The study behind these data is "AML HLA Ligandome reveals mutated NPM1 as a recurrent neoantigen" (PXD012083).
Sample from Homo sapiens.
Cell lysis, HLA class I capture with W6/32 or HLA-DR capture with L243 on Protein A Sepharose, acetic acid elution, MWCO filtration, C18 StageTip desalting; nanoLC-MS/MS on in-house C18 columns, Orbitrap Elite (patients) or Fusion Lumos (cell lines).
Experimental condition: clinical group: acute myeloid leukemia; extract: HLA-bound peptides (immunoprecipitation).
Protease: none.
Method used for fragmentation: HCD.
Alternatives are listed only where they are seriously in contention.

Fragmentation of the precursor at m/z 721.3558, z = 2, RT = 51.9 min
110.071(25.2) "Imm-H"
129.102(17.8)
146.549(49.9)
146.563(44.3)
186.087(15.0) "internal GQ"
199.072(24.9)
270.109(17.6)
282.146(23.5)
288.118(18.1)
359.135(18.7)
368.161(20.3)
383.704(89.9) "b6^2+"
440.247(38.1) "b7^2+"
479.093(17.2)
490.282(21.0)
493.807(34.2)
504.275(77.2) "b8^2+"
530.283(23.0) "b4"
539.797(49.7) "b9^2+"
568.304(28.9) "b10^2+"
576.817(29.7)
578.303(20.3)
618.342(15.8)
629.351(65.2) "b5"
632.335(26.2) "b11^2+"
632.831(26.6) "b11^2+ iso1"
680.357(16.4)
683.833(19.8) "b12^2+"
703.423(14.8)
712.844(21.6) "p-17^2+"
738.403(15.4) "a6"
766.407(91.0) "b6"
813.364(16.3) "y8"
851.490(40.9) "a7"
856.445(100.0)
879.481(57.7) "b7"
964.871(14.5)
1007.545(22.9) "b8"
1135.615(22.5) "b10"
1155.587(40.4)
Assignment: MREIVHIQAGQCG
Probability: 0.50
Lower-ranked matches: MREIVHLQAGQCG [0.50]
The I/L forms fit the peaks equally well.